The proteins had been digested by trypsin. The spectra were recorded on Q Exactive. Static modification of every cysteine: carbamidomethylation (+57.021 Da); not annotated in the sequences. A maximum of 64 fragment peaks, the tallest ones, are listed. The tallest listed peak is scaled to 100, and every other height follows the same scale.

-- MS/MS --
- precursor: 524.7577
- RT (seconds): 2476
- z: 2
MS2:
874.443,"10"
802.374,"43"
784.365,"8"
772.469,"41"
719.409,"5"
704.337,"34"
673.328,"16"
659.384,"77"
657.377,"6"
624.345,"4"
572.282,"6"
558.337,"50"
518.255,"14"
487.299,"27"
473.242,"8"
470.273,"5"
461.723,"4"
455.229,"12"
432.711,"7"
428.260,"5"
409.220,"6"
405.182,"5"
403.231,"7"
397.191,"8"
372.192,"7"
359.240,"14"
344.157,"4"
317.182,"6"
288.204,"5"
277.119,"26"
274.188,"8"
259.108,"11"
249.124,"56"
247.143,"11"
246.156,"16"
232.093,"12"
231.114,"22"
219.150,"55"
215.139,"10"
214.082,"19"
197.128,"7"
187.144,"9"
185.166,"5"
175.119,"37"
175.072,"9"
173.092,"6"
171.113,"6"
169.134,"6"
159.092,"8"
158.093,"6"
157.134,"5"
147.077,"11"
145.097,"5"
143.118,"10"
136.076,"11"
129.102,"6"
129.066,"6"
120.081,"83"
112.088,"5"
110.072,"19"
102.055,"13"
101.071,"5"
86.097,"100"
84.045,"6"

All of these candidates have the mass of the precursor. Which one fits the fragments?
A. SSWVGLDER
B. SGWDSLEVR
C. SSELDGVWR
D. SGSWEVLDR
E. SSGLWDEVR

E, sequence SSGLWDEVR.

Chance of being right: 0.99
Peak labels: 86.097 L/I immonium; 175.119 y1+; 704.337 y5+; 214.082 b3-H2O+; 518.255 y4+; 102.055 E immonium; 232.093 b3+; 147.077 a2+; 874.443 y7+; 175.072 b2+; 159.092 W immonium; 274.188 y2+; 403.231 y3+; 158.093 y1-NH3+; 84.045 E-H2O immonium; 112.088 R-NH3 immonium; 344.157 y5-NH3++
Looks chimeric with: EFLTAQIAR [z=2] - 246.156 y2+; 277.119 b2+; 359.240 y3+; 487.299 y4+; 558.337 y5+; 659.384 y6+; 772.469 y7+